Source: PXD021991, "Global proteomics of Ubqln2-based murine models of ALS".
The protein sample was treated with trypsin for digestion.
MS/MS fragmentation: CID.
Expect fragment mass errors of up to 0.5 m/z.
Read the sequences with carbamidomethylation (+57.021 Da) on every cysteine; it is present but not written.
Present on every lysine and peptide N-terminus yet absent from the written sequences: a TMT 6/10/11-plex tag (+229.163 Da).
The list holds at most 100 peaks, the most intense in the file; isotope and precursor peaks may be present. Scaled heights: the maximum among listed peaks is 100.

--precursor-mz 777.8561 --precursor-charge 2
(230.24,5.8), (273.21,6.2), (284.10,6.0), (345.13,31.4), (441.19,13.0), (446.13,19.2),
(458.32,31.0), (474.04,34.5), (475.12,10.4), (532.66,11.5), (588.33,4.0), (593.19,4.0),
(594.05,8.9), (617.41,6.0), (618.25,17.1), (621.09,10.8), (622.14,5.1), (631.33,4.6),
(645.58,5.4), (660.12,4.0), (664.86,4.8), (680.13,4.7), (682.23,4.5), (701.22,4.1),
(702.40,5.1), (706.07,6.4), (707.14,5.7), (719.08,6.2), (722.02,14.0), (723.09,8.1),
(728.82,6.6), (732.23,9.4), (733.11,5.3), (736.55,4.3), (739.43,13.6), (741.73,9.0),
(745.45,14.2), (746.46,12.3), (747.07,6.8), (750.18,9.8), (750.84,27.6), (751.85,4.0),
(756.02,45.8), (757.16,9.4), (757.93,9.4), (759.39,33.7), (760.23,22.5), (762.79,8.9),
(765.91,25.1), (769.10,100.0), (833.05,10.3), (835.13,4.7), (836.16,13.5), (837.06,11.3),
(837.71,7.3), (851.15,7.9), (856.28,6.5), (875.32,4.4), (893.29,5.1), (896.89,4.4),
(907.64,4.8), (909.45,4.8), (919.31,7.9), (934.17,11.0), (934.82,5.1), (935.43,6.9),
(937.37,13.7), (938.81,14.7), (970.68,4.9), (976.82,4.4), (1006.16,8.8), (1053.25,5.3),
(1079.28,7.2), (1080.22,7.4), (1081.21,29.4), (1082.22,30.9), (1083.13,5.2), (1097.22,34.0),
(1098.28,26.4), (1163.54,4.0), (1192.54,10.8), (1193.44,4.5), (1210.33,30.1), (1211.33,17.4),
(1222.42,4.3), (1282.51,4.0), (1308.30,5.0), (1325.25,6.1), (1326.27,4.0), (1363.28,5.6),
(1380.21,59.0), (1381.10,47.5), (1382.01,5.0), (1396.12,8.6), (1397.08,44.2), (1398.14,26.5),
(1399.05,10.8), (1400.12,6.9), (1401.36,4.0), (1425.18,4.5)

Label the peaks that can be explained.
769.10 precursor-H2O++; 1380.21 b(10); 1381.10 b(10) M+1; 474.04 b(2); 1097.22 b(7); 345.13 b(1); 458.32 y(4); 1210.33 y(10); 1081.21 y(9); 1098.28 b(7) M+1; 446.13 a(2); 1211.33 y(10) M+1; 618.25 y(5); 722.02 b(4); 937.37 b(6); 836.16 b(5); 934.17 y(8); 621.09 b(3); 475.12 b(2) M+1; 833.05 y(7); 723.09 b(4) M+1; 919.31 b(6)-H2O; 1080.22 b(7)-NH3; 1079.28 b(7)-H2O; 719.08 y(6); 1363.28 b(10)-NH3; 622.14 b(3) M+1; 701.22 y(6)-H2O; 593.19 a(3)

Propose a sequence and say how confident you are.
1) DEFTNTCPADR (prob. 0.99)